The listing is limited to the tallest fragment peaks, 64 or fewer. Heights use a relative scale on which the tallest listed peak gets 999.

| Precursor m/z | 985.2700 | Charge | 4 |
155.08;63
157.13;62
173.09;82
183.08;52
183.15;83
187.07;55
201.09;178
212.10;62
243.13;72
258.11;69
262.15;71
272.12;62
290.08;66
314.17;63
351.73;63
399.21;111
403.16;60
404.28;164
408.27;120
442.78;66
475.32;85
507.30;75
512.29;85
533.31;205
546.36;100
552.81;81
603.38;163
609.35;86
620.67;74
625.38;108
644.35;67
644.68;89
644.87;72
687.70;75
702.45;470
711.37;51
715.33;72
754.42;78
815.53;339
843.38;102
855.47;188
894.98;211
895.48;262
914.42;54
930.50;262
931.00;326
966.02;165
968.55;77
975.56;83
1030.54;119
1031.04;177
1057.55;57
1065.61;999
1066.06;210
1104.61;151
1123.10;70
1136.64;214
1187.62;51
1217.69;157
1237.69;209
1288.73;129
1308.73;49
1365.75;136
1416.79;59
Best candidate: VAAGVLC[Carbamidomethyl]ELAQDK[TMTpro]EAAEAIEAEGATAPLTELLHSR
Reliability: high, 99%
Explained intensity: 60%
Bonds covered: 17 of 34
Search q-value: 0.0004
Protein: Catenin beta-1 (Ctnnb1, Q02248)
Position in protein: 613-647
Protein's organism: Mus musculus
Neutral mass: 3937.051 Da
Peak assignments:
mz,ion
155.08,internal AT-H2O
173.09,internal AT
183.08,internal EA-H2O
187.07,internal EG
201.09,internal EA
243.13,internal EL
258.11,internal AEG
262.15,y2
272.12,internal EAA
290.08,internal C[Carbamidomethyl]E
314.17,internal ELA
399.21,y3
403.16,internal LC[Carbamidomethyl]E
512.29,y4
533.31,y9^2
625.38,y5
754.42,y6
855.47,y7
894.98,b14^2
895.48,b9-H2O
930.50,b15^2
931.00,y18-H2O^2
966.02,b16^2
968.55,y8
1030.54,b17^2
1031.04,y20-H2O^2
1065.61,y9
1066.06,b18^2
1136.64,y10
1237.69,y11
1308.73,y12
1365.75,y13

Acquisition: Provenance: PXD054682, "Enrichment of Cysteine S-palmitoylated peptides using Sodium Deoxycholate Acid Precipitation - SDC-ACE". Organisms in this study: Acyrthosiphon pisum and Mus musculus. Recorded for this sample: material: tissue membrane protein fraction (pooled TMT mix of six tissues); tmt channels: kidney, heart, brain, liver, brown adipose tissue, white adipose tissue (2 replicates each), tissue mixture; extract: SDC-ACE enriched de-palmitoylated peptides; method: TMTpro labelling, high pH RP fractionation, Orbitrap Exploris 480, HCD; fraction: high pH fraction 05. The sample was digested using trypsin. Fragmentation = HCD.